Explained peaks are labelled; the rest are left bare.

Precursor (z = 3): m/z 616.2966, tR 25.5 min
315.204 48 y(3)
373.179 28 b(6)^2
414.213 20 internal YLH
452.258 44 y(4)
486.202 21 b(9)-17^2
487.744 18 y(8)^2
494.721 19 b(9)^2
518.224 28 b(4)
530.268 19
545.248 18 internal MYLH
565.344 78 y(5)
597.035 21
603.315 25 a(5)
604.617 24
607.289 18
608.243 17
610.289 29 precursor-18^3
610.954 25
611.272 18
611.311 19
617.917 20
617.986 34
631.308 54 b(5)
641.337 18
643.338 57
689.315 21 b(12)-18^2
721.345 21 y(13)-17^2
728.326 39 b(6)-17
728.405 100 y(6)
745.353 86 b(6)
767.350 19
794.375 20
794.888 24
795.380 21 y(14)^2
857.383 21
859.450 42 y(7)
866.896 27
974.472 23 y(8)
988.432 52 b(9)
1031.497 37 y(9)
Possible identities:
1) KEMELNAGDMYLHPAK: 99%
PTMs: none
Formula: C80H127N21O25S2
Cleavages seen: 11 of 15
Protein: 3-hydroxyanthranilate 3,4-dioxygenase (nbaC, A0A444W2M7)
Position in protein: 77-92
Precursor neutral mass: 1845.868 Da
Residues the ladder does not order: K1-E2, M3-E4, P14-K16

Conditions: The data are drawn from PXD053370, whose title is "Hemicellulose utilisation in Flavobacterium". Taxon: Flavobacterium sp. F52. Conditions of this sample: strain: DSM2064 (UW101); material: whole cells; medium: minimal A medium with xyloglucan. Proteins were subjected to digestion with trypsin. Spectra from Orbitrap Fusion.